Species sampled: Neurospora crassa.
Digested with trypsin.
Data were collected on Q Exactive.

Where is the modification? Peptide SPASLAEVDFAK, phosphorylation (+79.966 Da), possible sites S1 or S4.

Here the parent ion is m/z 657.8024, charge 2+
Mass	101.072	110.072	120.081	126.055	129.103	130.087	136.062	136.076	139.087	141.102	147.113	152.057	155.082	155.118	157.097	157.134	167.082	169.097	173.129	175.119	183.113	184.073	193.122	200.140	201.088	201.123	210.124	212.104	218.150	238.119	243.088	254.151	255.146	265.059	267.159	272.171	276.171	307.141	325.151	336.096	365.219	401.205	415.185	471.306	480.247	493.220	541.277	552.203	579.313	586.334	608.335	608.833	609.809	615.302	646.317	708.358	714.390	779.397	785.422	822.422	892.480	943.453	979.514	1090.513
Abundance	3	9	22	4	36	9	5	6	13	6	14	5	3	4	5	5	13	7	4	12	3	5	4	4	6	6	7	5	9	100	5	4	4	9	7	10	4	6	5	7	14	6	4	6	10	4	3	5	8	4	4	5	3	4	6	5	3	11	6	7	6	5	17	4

Checked against b2 at 265.059, b3 at 336.096 and y9 at 979.514: S1 fits, no fit for S4. The location is S1: S(+79.97)PASLAEVDFAK.

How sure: 0.99
Peak labels: {"120.081": "imm. F", "129.103": "y1-H2O", "130.087": "y1-NH3", "141.102": "internal PA-CO", "147.113": "y1", "167.082": "b2-H3PO4", "169.097": "internal PA", "200.140": "y2-H2O", "201.088": "internal AE", "201.123": "y2-NH3", "218.150": "y2", "238.119": "b3-H3PO4", "265.059": "b2", "325.151": "b4-H3PO4", "336.096": "b3", "365.219": "y3", "401.205": "internal SLAE", "415.185": "internal AEVD", "480.247": "y4", "579.313": "y5", "708.358": "y6", "779.397": "y7", "892.480": "y8", "979.514": "y9"}